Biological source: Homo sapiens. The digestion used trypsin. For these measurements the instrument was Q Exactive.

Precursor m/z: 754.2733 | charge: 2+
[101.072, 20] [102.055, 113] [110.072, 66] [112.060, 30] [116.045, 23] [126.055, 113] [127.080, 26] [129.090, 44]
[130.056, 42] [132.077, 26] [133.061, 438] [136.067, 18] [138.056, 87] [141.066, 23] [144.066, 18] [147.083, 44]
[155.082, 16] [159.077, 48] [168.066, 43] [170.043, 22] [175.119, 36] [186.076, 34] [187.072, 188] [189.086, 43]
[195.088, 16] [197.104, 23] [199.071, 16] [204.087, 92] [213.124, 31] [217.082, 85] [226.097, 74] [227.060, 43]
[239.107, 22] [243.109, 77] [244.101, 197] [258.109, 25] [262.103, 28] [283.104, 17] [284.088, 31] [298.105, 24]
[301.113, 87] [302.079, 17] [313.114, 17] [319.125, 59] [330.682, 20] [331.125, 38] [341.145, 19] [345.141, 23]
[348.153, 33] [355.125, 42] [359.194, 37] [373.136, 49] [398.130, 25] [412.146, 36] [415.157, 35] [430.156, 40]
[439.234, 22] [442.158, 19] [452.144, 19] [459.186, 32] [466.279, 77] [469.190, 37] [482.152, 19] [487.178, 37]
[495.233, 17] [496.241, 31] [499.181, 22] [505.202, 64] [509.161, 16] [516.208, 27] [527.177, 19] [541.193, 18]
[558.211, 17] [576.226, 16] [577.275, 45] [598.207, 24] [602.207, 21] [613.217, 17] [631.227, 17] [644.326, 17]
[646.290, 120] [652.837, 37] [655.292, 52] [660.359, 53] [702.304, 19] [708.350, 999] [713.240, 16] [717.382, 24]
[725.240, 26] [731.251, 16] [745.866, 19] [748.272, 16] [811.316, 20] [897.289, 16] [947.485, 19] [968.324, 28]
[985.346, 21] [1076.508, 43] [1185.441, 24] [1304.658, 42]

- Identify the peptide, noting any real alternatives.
  SENQGDEGDAGEGEN (99%)

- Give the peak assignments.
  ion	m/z
y1	133.061
y2	262.103
y3	319.125
y6	576.226
y8	748.272
b2	217.082
b3	331.125
b4	459.186
b5	516.208
b6	631.227
y3-H2O	301.113
y4-H2O	430.156
y5-H2O	487.178
y6-H2O	558.211
y8-NH3	731.251
b2-H2O	199.071
b3-H2O	313.114
b4-NH3	442.158
b5-NH3	499.181
b6-H2O	613.217
b10-H2O	985.346
a2	189.086
internal-AGE	258.109
internal-EGDA	373.136
internal-NQGD	415.157
immonium Q	101.072
immonium E	102.055